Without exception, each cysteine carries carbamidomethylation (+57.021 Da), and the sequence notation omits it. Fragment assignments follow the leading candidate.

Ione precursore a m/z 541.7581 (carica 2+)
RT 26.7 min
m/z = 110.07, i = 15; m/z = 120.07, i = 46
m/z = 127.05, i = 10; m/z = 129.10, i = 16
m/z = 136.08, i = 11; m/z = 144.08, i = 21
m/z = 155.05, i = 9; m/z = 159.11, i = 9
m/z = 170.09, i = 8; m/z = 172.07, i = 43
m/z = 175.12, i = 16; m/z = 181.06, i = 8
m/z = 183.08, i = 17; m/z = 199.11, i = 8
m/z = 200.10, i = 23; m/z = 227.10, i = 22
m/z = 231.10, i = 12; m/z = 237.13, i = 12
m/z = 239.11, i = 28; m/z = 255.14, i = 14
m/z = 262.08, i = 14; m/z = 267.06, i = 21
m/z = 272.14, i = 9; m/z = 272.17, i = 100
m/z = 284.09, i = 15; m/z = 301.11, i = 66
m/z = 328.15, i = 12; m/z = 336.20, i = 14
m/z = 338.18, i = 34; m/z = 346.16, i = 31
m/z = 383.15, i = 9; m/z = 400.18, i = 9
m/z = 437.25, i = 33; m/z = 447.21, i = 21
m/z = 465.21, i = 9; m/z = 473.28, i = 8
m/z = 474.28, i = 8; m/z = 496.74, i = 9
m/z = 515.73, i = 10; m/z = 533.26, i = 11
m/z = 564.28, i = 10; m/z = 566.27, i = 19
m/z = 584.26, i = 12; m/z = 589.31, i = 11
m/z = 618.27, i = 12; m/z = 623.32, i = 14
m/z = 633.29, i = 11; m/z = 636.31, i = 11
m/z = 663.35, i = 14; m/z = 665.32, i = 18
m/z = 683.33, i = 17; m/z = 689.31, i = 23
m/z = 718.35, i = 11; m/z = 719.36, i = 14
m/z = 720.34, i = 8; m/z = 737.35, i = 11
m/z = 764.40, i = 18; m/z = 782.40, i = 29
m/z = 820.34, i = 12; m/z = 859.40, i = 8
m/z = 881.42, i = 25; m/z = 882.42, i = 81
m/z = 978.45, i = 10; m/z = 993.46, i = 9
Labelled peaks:
120.07,y1 +T
346.16,y3 +PE
447.21,y4 +T
584.26,y5 +H
683.33,y6 +V
782.40,y7 +V
172.07,b2 +NG
301.11,b3 +E
400.18,b4 +V
636.31,b6 +VH
737.35,b7 +T
231.10,y2-H2O
328.15,y3-H2O
665.32,y6-H2O
764.40,y7-H2O
155.05,b2-NH3
284.09,b3-NH3
383.15,b4-NH3
719.36,b7-H2O
720.34,b7-NH3
144.08,a2
336.20,VVH internal
338.18,VHT internal
437.25,VVHT internal
465.21,HTPE internal
110.07,immonium H
ID: NGEVVHTPET
Confidence in the match: almost certain
Other candidates: none found
Modifications: none; Chemical formula: C45H71N13O18; Calculated monoisotopic mass: 1081.5040 Da; Precursor error: -2.2 ppm; Bonds covered: 7 of 9; Protein: Monocarboxylate transporter 4 (SLC16A3, O15427); Protein's organism: Homo sapiens; Precursor neutral mass: 1081.502 Da; Termini: one end was not made by the enzyme; Stretches of unproven order: N1-G2, P8-E9

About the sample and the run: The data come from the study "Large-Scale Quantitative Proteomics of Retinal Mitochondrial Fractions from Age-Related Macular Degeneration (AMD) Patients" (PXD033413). Origin (species): Homo sapiens. Recorded for this sample: material: retinal pigment epithelium, organelle-enriched fraction; clinical group: early AMD (Minnesota Grading System stage 2). Proteolysis was carried out with trypsin. Acquired on Orbitrap Fusion Lumos.